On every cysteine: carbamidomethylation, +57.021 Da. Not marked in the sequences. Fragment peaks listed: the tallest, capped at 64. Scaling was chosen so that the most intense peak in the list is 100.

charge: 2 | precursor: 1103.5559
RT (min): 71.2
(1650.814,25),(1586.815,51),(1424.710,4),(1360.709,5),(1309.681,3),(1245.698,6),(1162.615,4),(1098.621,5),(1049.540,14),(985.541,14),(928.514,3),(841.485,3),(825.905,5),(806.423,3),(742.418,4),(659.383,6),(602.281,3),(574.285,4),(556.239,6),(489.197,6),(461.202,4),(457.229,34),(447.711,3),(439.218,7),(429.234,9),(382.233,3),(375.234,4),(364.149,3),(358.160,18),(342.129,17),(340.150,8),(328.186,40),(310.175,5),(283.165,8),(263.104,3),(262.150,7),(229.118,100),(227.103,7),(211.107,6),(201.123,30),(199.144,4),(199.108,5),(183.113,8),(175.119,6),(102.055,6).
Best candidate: VEVEVPEDFLGSVM(ox)GNLISR (confidence 99%)
Chemical formula: C96H156N24O33S | Precursor error: -0.7 ppm | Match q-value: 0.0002 | Measured neutral mass: 2205.097 Da | Order not shown by the fragments: V1-E2, P6-E7, G11-V13, G15-L17
Assigned peaks: b2 = 229.118; y15-CH4SO = 1586.815; b3 = 328.186; b4 = 457.229; a2 = 201.123; y15 = 1650.814; int. EVE = 358.160; int. PED = 342.129; y10 = 1049.540; y10-CH4SO = 985.541; a4 = 429.234; int. EVE-H2O = 340.150; y2 = 262.150; b4-H2O = 439.218; int. PE = 227.103; y1 = 175.119; b2-H2O = 211.107; int. PEDF = 489.197; y6 = 659.383; y12-CH4SO = 1245.698; imm. E = 102.055; y11-CH4SO = 1098.621; int. PE-CO = 199.108; b3-H2O = 310.175; y15^2 = 825.905; y7-CH4SO = 742.418; y3 = 375.234; y11 = 1162.615; y13 = 1424.710; y12 = 1309.681; int. DF = 263.104; y9-CH4SO = 928.514; y7 = 806.423; y8-CH4SO = 841.485; int. PEDFL = 602.281

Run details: Derived from Synechococcus elongatus PCC 7942 = FACHB-805. Experimental condition: strain: PCC 7942; material: isolated thylakoid membranes; genotype: wild type; medium: BG11; treatment: growth light (40 µmol photons m-2 s-1); time: 14 days. Proteins were subjected to digestion with trypsin. The measurements were made on Q Exactive.